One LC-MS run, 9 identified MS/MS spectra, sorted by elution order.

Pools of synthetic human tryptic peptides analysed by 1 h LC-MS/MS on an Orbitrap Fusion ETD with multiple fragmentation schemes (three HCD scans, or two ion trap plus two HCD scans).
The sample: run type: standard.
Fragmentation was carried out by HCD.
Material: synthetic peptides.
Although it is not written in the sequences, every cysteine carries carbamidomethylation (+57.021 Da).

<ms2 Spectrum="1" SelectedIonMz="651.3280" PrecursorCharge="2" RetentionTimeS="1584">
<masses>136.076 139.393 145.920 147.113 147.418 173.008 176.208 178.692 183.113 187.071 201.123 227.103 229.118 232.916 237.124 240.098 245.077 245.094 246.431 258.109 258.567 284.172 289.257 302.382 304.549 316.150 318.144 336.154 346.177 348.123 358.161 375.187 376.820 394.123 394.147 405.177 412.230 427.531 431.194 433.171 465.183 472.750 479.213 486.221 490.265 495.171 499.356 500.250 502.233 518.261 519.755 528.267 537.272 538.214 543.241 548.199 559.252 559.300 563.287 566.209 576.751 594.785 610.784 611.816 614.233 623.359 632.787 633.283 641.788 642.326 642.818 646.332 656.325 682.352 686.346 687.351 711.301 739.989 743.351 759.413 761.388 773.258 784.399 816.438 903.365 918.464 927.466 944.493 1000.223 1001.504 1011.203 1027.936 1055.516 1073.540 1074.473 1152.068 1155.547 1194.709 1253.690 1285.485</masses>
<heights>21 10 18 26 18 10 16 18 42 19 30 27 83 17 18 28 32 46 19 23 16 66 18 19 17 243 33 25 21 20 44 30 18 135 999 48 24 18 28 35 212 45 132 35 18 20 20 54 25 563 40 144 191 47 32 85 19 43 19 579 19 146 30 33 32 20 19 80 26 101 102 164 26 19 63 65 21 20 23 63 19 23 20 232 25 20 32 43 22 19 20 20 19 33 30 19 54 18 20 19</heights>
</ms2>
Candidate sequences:
1. LDEQGLSFQHK | 99%
Monoisotopic mass: 1300.6412 Da
Share of listed intensity explained: 28%
Cleavages seen: 10 of 10
Ions assigned:
m/z 147.113: y1
m/z 201.123: a2
m/z 229.118: b2
m/z 284.172: y2
m/z 358.161: b3
m/z 412.230: y3
m/z 472.750: y8^2
m/z 486.221: b4
m/z 528.267: y9-H2O^2
m/z 537.272: y9^2
m/z 543.241: b5
m/z 559.300: y4
m/z 594.785: y10^2
m/z 642.326: precursor-H2O^2
m/z 642.818: precursor-NH3^2
m/z 646.332: y5
m/z 656.325: b6
m/z 743.351: b7
m/z 759.413: y6
m/z 816.438: y7
m/z 927.466: y8-NH3
m/z 944.493: y8
m/z 1055.516: y9-H2O
m/z 1073.540: y9
m/z 1155.547: b10

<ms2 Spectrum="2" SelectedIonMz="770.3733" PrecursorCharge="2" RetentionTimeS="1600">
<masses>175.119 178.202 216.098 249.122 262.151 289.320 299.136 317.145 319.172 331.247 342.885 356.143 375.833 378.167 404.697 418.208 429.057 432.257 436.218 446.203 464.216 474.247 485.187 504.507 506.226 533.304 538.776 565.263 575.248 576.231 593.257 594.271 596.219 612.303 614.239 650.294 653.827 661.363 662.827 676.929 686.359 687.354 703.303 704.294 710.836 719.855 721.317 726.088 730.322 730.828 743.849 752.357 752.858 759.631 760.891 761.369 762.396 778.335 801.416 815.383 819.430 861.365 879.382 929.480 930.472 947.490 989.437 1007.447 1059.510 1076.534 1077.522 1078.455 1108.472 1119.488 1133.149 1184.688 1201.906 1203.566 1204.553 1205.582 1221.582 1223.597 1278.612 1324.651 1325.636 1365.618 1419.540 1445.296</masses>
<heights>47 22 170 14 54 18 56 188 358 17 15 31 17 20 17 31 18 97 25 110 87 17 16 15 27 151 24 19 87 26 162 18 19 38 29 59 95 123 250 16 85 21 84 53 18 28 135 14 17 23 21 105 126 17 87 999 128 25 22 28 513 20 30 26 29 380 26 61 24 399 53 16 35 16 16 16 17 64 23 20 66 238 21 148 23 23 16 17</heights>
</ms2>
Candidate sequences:
1. TNTFEQGTQTLGSR | 99%
Monoisotopic mass: 1538.7325 Da
Share of listed intensity explained: 82%
Cleavages seen: 13 of 13
Ions assigned:
m/z 175.119: y1
m/z 216.098: b2
m/z 249.122: internal TF
m/z 262.151: y2
m/z 299.136: b3-H2O
m/z 317.145: b3
m/z 319.172: y3
m/z 378.167: internal TFE
m/z 432.257: y4
m/z 436.218: a4
m/z 446.203: b4-H2O
m/z 464.216: b4
m/z 474.247: y9^2
m/z 506.226: internal TFEQ
m/z 533.304: y5
m/z 538.776: y10^2
m/z 565.263: a5
m/z 575.248: b5-H2O
m/z 576.231: b5-NH3
m/z 593.257: b5
m/z 612.303: y11^2
m/z 653.827: y12-H2O^2
m/z 661.363: y6
m/z 662.827: y12^2
m/z 703.303: b6-H2O
m/z 704.294: b6-NH3
m/z 710.836: y13-H2O^2
m/z 719.855: y13^2
m/z 721.317: b6
m/z 761.369: precursor-H2O^2
m/z 778.335: b7
m/z 801.416: y8-H2O
m/z 819.430: y8
m/z 861.365: b8-H2O
m/z 879.382: b8
m/z 929.480: y9-H2O
m/z 930.472: y9-NH3
m/z 947.490: y9
m/z 989.437: b9-H2O
m/z 1007.447: b9
m/z 1059.510: y10-NH3
m/z 1076.534: y10
m/z 1203.566: b11-H2O
m/z 1204.553: b11-NH3
m/z 1205.582: y11-H2O
m/z 1221.582: b11
m/z 1223.597: y11
m/z 1278.612: b12
m/z 1324.651: y12
m/z 1365.618: b13

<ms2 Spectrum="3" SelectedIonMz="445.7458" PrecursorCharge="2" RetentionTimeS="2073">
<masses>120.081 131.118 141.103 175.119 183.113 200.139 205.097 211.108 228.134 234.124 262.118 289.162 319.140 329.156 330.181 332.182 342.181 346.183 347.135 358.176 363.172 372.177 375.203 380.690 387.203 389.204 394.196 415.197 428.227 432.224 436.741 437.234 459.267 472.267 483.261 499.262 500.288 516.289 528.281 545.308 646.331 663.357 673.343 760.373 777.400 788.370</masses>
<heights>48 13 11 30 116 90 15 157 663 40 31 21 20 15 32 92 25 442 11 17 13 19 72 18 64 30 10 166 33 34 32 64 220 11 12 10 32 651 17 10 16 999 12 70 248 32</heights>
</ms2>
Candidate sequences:
1. LNFGLGNR | 99%
Monoisotopic mass: 889.4770 Da
Share of listed intensity explained: 91%
Cleavages seen: 7 of 7
Ions assigned:
m/z 120.081: immonium F
m/z 175.119: y1
m/z 200.139: a2
m/z 205.097: internal FG
m/z 211.108: b2-NH3
m/z 228.134: b2
m/z 234.124: internal NF-CO
m/z 262.118: internal NF
m/z 289.162: y2
m/z 319.140: internal NFG
m/z 329.156: y3-NH3
m/z 332.182: y6^2
m/z 346.183: y3
m/z 358.176: b3-NH3
m/z 375.203: b3
m/z 380.690: y7-NH3^2
m/z 389.204: y7^2
m/z 415.197: b4-NH3
m/z 432.224: b4
m/z 436.741: precursor-H2O^2
m/z 437.234: precursor-NH3^2
m/z 459.267: y4
m/z 499.262: y5-NH3
m/z 516.289: y5
m/z 528.281: b5-NH3
m/z 545.308: b5
m/z 646.331: y6-NH3
m/z 663.357: y6
m/z 760.373: y7-NH3
m/z 777.400: y7

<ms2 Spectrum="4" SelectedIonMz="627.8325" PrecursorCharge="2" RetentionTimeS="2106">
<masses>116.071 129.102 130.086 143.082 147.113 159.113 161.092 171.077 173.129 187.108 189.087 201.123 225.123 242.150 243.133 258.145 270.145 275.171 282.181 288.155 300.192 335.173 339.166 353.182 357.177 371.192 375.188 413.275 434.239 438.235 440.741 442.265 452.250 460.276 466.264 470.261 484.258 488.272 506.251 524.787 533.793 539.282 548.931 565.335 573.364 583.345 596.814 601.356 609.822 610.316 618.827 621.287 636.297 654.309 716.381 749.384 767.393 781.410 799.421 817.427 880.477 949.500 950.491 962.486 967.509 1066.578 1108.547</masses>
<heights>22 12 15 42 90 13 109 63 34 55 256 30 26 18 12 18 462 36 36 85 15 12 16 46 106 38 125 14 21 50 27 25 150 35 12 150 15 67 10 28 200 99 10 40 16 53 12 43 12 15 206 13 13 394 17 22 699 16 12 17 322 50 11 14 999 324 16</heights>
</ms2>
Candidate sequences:
1. STVSLLDTYQK | 99%
Monoisotopic mass: 1253.6503 Da
Share of listed intensity explained: 91%
Cleavages seen: 9 of 10
Ions assigned:
m/z 129.102: y1-H2O
m/z 130.086: y1-NH3
m/z 147.113: y1
m/z 159.113: internal VS-CO
m/z 161.092: a2
m/z 171.077: b2-H2O
m/z 173.129: internal TV-CO
m/z 187.108: internal VS
m/z 189.087: b2
m/z 201.123: internal TV
m/z 258.145: y2-NH3
m/z 270.145: b3-H2O
m/z 275.171: y2
m/z 282.181: internal VSL-H2O
m/z 288.155: b3
m/z 300.192: internal VSL
m/z 357.177: b4-H2O
m/z 375.188: b4
m/z 413.275: internal VSLL
m/z 438.235: y3
m/z 440.741: y7^2
m/z 460.276: a5
m/z 470.261: b5-H2O
m/z 484.258: y8^2
m/z 488.272: b5
m/z 524.787: y9-H2O^2
m/z 533.793: y9^2
m/z 539.282: y4
m/z 573.364: a6
m/z 583.345: b6-H2O
m/z 601.356: b6
m/z 618.827: precursor-H2O^2
m/z 636.297: y5-H2O
m/z 654.309: y5
m/z 716.381: b7
m/z 749.384: y6-H2O
m/z 767.393: y6
m/z 799.421: b8-H2O
m/z 817.427: b8
m/z 880.477: y7
m/z 949.500: y8-H2O
m/z 950.491: y8-NH3
m/z 962.486: b9-H2O
m/z 967.509: y8
m/z 1066.578: y9
m/z 1108.547: b10

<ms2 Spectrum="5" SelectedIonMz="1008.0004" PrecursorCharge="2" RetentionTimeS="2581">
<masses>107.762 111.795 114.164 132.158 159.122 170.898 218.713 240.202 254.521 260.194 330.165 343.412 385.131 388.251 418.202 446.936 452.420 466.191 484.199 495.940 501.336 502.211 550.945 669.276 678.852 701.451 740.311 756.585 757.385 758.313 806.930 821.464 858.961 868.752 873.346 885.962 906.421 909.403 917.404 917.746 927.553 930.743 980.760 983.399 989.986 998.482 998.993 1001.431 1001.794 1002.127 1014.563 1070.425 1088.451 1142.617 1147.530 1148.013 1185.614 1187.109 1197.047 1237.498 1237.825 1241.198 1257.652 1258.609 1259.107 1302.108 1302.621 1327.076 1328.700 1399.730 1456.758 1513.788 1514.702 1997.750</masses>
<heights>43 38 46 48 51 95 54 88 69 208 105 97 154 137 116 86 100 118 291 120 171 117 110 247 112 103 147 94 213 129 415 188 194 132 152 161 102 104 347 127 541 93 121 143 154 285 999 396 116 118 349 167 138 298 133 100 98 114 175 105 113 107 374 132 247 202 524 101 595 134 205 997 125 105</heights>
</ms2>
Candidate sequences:
1. EDGTVGGAADQSPESLLQLK | 99%
Monoisotopic mass: 2013.9855 Da
Share of listed intensity explained: 58%
Cleavages seen: 14 of 19
Ions assigned:
m/z 260.194: y2
m/z 330.165: internal ESL
m/z 385.131: b4-H2O
m/z 388.251: y3
m/z 484.199: b5-H2O
m/z 501.336: y4
m/z 502.211: b5
m/z 669.276: b8-H2O
m/z 701.451: y6
m/z 740.311: b9-H2O
m/z 757.385: y15^2
m/z 758.313: b9
m/z 806.930: y16^2
m/z 873.346: b10
m/z 885.962: y18^2
m/z 927.553: y8
m/z 983.399: b11-H2O
m/z 998.993: precursor-H2O^2
m/z 1001.431: b11
m/z 1014.563: y9
m/z 1070.425: b12-H2O
m/z 1088.451: b12
m/z 1142.617: y10
m/z 1257.652: y11
m/z 1328.700: y12
m/z 1399.730: y13
m/z 1456.758: y14
m/z 1513.788: y15

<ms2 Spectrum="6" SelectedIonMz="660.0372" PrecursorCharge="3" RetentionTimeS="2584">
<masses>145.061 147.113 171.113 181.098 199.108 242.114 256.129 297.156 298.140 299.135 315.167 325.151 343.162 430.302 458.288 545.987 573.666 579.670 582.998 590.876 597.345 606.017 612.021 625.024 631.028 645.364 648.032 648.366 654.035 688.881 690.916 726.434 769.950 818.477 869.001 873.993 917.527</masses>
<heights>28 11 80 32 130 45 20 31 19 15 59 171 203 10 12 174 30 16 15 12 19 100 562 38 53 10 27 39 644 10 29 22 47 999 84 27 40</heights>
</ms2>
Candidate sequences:
1. SGPTPSAAELARPLAEGLIK | 90%
Monoisotopic mass: 1977.0895 Da
Share of listed intensity explained: 85%
Cleavages seen: 10 of 19
Ions assigned:
m/z 145.061: b2
m/z 147.113: y1
m/z 171.113: internal GL
m/z 181.098: internal PT-H2O
m/z 199.108: internal PT
m/z 242.114: b3
m/z 256.129: internal GPT
m/z 315.167: a4
m/z 325.151: b4-H2O
m/z 343.162: b4
m/z 430.302: y4
m/z 579.670: y17^3
m/z 590.876: y11^2
m/z 612.021: y18^3
m/z 631.028: y19^3
m/z 654.035: precursor-H2O^3
m/z 690.916: y13^2
m/z 726.434: y14^2
m/z 769.950: y15^2
m/z 818.477: y16^2
m/z 869.001: y17^2
m/z 917.527: y18^2

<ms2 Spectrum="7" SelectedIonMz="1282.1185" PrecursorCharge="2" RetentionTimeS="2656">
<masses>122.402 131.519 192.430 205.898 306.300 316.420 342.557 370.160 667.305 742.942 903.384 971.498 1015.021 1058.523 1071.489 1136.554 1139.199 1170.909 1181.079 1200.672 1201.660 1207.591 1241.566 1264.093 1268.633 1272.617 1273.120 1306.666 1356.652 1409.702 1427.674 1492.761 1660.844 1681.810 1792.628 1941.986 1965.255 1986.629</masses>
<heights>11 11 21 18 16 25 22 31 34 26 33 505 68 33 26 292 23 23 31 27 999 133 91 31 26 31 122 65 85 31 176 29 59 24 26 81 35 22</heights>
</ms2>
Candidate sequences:
1. AMGTSSSPPSPASVVAPGTTLFEESR | 90%
Monoisotopic mass: 2562.2272 Da
Share of listed intensity explained: 53%
Cleavages seen: 10 of 25
Ions assigned:
m/z 667.305: y5
m/z 903.384: b10
m/z 971.498: y19^2
m/z 1015.021: y20^2
m/z 1058.523: y21^2
m/z 1071.489: b12
m/z 1136.554: y10
m/z 1181.079: y24^2
m/z 1207.591: y11
m/z 1273.120: precursor-H2O^2
m/z 1306.666: y12
m/z 1356.652: b15
m/z 1427.674: b16
m/z 1492.761: y14
m/z 1660.844: y16
m/z 1941.986: y19

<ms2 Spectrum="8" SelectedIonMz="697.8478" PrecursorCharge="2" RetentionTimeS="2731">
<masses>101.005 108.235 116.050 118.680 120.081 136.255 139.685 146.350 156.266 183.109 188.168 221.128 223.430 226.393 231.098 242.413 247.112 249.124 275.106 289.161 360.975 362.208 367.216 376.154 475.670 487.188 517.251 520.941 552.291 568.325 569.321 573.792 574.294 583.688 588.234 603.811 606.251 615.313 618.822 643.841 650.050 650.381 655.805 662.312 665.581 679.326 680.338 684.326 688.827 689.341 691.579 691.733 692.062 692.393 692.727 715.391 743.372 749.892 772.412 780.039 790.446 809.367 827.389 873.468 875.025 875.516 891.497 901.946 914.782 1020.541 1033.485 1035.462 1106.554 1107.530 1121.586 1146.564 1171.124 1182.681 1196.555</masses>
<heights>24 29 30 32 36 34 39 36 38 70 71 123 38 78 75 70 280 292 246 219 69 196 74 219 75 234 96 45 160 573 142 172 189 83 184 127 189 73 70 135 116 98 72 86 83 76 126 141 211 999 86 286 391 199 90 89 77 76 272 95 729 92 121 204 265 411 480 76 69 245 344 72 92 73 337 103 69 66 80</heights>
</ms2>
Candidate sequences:
1. CLTETPIEYLR | 90%
Monoisotopic mass: 1393.6912 Da
Share of listed intensity explained: 25%
Cleavages seen: 4 of 10
Ions assigned:
m/z 552.291: y9-H2O^2
m/z 689.341: precursor-NH3^2
m/z 790.446: y6
m/z 873.468: y7-H2O
m/z 891.497: y7
m/z 1020.541: y8
m/z 1121.586: y9

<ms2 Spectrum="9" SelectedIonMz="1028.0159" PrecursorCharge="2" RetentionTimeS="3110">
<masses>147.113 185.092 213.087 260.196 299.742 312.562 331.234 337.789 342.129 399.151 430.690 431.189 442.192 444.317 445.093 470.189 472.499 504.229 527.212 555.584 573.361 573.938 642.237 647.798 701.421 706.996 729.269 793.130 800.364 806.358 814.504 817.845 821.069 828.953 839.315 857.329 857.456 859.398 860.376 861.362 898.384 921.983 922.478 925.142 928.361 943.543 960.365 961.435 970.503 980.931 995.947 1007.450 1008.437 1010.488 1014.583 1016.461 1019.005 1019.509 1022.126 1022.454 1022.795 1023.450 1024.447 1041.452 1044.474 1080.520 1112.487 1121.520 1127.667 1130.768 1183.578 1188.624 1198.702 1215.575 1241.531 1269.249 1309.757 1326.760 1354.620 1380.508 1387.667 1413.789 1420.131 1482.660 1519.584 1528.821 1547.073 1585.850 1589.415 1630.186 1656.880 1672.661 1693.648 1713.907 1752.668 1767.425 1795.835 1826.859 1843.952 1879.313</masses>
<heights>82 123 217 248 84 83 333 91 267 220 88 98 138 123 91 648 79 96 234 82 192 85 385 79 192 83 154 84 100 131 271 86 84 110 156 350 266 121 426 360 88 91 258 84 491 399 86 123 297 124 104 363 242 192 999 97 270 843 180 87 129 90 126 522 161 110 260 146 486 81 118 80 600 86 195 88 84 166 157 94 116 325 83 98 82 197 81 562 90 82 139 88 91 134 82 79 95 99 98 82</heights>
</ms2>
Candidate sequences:
1. DPEGAGDSQALAELQELALK | 99%
Monoisotopic mass: 2054.0168 Da
Share of listed intensity explained: 63%
Cleavages seen: 19 of 19
Ions assigned:
m/z 147.113: y1
m/z 185.092: a2
m/z 213.087: b2
m/z 260.196: y2
m/z 331.234: y3
m/z 342.129: b3
m/z 399.151: b4
m/z 442.192: a5
m/z 444.317: y4
m/z 470.189: b5
m/z 527.212: b6
m/z 573.361: y5
m/z 642.237: b7
m/z 701.421: y6
m/z 729.269: b8
m/z 814.504: y7
m/z 828.953: y16^2
m/z 839.315: b9-H2O
m/z 857.329: b9
m/z 857.456: y17^2
m/z 921.983: y18^2
m/z 928.361: b10
m/z 943.543: y8
m/z 970.503: y19^2
m/z 1014.583: y9
m/z 1019.005: precursor-H2O^2
m/z 1019.509: precursor-NH3^2
m/z 1041.452: b11
m/z 1112.487: b12
m/z 1127.667: y10
m/z 1198.702: y11
m/z 1241.531: b13
m/z 1326.760: y12
m/z 1354.620: b14
m/z 1413.789: y13
m/z 1482.660: b15
m/z 1528.821: y14
m/z 1585.850: y15
m/z 1656.880: y16
m/z 1713.907: y17
m/z 1795.835: b18